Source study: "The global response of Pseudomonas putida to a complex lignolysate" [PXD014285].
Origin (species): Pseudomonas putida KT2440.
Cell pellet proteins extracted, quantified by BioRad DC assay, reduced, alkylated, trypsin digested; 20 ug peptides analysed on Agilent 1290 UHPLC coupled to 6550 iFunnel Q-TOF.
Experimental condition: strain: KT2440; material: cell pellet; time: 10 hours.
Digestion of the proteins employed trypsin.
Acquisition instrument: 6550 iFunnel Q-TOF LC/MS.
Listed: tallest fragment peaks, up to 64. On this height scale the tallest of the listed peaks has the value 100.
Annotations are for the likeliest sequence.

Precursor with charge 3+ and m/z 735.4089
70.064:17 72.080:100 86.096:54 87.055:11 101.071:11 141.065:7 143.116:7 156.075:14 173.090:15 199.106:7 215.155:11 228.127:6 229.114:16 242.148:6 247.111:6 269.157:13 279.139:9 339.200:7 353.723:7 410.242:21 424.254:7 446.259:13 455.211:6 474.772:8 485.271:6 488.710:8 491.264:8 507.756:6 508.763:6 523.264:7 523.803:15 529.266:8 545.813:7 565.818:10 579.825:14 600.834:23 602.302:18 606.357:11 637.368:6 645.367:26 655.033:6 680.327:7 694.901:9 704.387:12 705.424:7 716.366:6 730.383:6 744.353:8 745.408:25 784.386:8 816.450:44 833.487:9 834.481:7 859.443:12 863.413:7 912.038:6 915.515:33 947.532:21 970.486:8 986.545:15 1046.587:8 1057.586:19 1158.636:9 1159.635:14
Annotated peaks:
imm. V 72.080
imm. L/I 86.096
y8 816.450
y9 915.515
y7 745.408
b4 410.242
b9 947.532
y11 1057.586
imm. P 70.064
y10 986.545
int(TA) 173.090
y12++ 579.825
a3 269.157
y4 446.259
imm. Q 101.071
imm. N 87.055
b6 606.357
b8 833.487
y12 1158.636
b10 1046.587
int(PQI) 339.200
b7 705.424
int(PVVQ) 424.254
int(QI) 242.148
int(PVVQNV) 637.368
y10-NH3++ 485.271
Rank 1: APQIPVVQNVTAAVAADLDALK - 99%
Modified residues: none; Molecular formula: C98H166N26O31; Theoretical neutral mass: 2203.2212 Da; Precursor error: -7.4 ppm; Matched intensity: 58%; Cleavages seen: 12 of 21; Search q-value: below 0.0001; From protein: Malonyl CoA-acyl carrier protein transacylase (fabD, Q88LL7); Location: 224-245; Measured neutral mass: 2203.205 Da